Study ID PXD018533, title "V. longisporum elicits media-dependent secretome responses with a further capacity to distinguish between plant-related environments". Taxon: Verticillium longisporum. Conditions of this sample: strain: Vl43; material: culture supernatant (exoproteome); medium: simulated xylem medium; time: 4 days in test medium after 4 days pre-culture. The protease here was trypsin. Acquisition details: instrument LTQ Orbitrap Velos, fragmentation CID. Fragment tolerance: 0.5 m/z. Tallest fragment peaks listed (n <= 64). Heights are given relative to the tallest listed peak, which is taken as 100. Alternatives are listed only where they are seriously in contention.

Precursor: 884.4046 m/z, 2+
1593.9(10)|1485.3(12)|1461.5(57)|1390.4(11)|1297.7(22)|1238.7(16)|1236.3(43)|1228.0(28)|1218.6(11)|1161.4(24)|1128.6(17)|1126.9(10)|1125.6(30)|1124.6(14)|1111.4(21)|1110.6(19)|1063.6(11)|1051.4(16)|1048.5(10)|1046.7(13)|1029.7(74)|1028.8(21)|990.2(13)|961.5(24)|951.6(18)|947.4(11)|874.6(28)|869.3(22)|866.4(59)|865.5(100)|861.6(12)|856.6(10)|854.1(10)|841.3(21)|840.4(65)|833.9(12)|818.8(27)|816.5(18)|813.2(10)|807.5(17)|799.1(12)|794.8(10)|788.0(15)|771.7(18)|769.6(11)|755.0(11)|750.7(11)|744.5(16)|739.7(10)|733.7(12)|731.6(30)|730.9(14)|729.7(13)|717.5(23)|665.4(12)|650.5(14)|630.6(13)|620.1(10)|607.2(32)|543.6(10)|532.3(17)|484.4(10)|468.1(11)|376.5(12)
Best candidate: VFWVGQDESLSNVC[Propionamide]N [40%]
Fragment ions: 607.2 y5, 807.5 y7, 1051.4 y9, 1236.3 y11, 532.3 b4, 717.5 b6, 961.5 b8, 1048.5 b9, 1461.5 b13, 1161.4 b10 or y10-H2O